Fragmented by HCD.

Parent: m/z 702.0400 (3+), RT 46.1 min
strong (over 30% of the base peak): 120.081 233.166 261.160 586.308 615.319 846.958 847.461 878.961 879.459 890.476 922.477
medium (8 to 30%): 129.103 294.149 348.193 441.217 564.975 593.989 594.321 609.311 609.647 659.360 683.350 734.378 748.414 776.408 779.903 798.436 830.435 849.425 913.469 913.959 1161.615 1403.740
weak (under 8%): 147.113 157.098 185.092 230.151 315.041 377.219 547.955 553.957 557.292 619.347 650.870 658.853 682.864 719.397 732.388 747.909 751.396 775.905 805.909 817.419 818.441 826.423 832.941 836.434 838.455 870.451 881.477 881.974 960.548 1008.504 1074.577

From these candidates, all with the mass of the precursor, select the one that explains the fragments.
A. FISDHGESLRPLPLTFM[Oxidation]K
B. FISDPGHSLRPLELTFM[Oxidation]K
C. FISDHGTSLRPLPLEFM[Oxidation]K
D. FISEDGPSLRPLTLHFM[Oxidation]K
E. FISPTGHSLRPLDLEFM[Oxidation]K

E (FISPTGHSLRPLDLEFM[Oxidation]K).

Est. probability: 99%
Peak assignments:
m/z 120.081: imm F
m/z 129.103: y1-H2O
m/z 147.113: y1
m/z 157.098: internal SP-CO
m/z 185.092: internal SP
m/z 230.151: y2-CH4SO
m/z 233.166: a2
m/z 261.160: b2
m/z 294.149: y2
m/z 348.193: b3
m/z 377.219: y3-CH4SO
m/z 441.217: y3
m/z 586.308: y15³⁺
m/z 615.319: y16³⁺
m/z 619.347: y5-CH4SO
m/z 650.870: y11-CH4SO²⁺
m/z 682.864: y11²⁺
m/z 683.350: y5
m/z 719.397: y12-CH4SO²⁺
m/z 734.378: y6-CH4SO
m/z 747.909: y13-CH4SO²⁺
m/z 748.414: y13-CH4SO²⁺ 13C
m/z 751.396: y12²⁺
m/z 779.903: y13²⁺
m/z 798.436: y14-CH4SO²⁺
m/z 830.435: y14²⁺
m/z 846.958: y15-CH4SO²⁺
m/z 847.461: y7-CH4SO
m/z 870.451: y15-NH3²⁺
m/z 878.961: y15²⁺
m/z 879.459: y15²⁺ 13C
m/z 890.476: y16-CH4SO²⁺
m/z 913.469: y16-H2O²⁺
m/z 913.959: y16-NH3²⁺
m/z 922.477: y16²⁺
m/z 1008.504: y8
m/z 1403.740: b13-H2O